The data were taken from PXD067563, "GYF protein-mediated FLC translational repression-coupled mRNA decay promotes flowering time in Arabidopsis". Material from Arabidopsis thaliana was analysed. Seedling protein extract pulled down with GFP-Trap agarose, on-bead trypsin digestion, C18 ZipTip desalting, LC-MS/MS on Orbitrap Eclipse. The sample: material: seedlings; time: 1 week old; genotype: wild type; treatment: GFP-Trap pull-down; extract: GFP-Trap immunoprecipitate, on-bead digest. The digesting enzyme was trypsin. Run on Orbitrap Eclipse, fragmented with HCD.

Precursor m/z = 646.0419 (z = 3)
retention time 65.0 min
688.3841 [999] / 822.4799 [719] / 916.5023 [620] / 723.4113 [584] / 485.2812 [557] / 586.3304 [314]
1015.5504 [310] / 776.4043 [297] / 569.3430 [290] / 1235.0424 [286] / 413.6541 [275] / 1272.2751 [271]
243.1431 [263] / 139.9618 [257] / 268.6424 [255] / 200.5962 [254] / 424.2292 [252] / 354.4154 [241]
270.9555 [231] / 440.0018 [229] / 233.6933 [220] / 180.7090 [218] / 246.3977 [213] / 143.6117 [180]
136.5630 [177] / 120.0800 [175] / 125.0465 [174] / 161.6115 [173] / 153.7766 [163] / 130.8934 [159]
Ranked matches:
1. KNVNLPGVVVDLPTLTEK - 0.90
Precursor error: -0.1 ppm | Share of listed intensity explained: 40% | Bond coverage: 7 of 17 | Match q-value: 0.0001 | Measured neutral mass: 1935.104 Da
Peak labels:
- 243.1431: b2
- 569.3430: b5
- 688.3841: y6
- 723.4113: b7
- 822.4799: b8
- 916.5023: y8
- 1015.5504: y9